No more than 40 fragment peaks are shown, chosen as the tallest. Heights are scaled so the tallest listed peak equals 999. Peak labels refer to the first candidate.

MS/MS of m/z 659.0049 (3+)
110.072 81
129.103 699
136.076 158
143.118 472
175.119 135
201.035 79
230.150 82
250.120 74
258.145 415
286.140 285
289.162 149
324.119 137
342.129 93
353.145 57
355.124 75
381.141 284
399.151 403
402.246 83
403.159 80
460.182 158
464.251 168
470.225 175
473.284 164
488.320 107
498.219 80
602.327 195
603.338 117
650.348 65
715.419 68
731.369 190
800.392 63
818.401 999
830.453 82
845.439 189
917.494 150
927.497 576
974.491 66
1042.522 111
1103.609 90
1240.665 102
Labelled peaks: 175.119 = y1, 488.320 = y4, 1103.609 = y10, 1240.665 = y11, 845.439 = y15^2+, 286.140 = b2, 470.225 = b4, 129.103 = a1, 258.145 = a2, 110.072 = immonium H
Peptide call: (cam)-VEPSHQHSVSNIDLSLR - tentative, 55%; alternatively VE(cam)PSHQHSVSNIDLSLR - speculative, 15%; alternatively something unlisted - speculative, 30%

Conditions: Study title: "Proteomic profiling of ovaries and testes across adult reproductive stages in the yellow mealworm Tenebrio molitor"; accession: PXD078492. The sample originates from Tenebrio molitor. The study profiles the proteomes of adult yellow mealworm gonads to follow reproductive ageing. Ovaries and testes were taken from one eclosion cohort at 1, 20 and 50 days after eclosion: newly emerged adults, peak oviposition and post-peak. The sample: material: ovary; time: 1 days post-eclosion. Proteolysis was carried out with trypsin. The instrument in this experiment was Q Exactive HF; ions were fragmented by HCD.